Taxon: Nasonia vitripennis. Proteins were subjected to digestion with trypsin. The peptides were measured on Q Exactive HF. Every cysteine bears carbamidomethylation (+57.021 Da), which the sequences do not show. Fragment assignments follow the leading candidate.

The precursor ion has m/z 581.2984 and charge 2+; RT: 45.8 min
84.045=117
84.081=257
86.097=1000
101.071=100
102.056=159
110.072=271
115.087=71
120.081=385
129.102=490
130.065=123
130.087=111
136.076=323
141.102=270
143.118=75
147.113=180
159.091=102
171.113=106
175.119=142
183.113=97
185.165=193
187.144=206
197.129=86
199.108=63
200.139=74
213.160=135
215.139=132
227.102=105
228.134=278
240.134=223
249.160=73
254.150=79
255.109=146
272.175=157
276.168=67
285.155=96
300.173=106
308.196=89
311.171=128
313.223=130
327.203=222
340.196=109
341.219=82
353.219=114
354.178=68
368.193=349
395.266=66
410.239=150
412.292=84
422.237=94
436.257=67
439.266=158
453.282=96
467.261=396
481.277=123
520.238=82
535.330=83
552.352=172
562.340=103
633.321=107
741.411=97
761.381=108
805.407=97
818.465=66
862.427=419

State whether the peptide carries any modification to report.
No, none.

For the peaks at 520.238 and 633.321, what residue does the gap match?
Taking the difference yields 113.083, in agreement with leucine or isoleucine (L/I), residue mass 113.084.

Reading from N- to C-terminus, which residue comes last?
R, arginine.

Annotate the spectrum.
ion	m/z
y1	175.119
y2	276.168
y4	520.238
y5	633.321
y6	761.381
y7	862.427
b2	300.173
a2	272.175
immonium E-H2O	84.045
immonium L/I	86.097
immonium Q	101.071
immonium E	102.056
immonium W	159.091

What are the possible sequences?
IWTQIDETR, probability 99%

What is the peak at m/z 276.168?
The signal at m/z 276.168 corresponds to y2, namely the last 2 residues (TR), charge 1+.

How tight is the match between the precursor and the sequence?
The theoretical m/z is 581.2986, which gives an error of -0.3 ppm.

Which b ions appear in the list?
b2.